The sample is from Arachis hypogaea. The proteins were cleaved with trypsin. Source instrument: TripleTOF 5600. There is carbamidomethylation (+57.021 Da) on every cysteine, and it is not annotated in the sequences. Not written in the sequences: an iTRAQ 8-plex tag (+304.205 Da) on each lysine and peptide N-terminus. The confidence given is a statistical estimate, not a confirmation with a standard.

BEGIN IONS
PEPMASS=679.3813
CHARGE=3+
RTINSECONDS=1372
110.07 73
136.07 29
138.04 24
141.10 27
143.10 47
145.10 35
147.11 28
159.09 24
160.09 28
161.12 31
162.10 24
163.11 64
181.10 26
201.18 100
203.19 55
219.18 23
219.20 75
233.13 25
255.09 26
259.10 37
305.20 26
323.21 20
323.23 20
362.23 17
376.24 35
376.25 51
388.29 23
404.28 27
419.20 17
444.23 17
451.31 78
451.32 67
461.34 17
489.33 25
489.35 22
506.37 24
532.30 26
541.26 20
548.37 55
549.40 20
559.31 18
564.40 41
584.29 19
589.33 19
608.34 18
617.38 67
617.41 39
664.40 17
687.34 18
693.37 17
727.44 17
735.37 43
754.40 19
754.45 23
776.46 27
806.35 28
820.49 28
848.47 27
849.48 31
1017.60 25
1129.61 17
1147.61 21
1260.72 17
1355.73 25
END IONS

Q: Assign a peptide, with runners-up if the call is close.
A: ALQHYTELPDIK (0.99)

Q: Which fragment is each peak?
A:
y1 451.32
y2 564.40
b1 376.25
b2 489.33
b3 617.38
b4 754.45
b7 1147.61
b7-H2O 1129.61
a2 461.34
imm H 110.07
imm Y 136.07

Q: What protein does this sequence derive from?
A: Clathrin heavy chain (Ahy_A07g031850, A0A445C5B9), residues 640 to 651; number of other genes with the same peptide: 3.

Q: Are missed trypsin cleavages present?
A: No missed sites.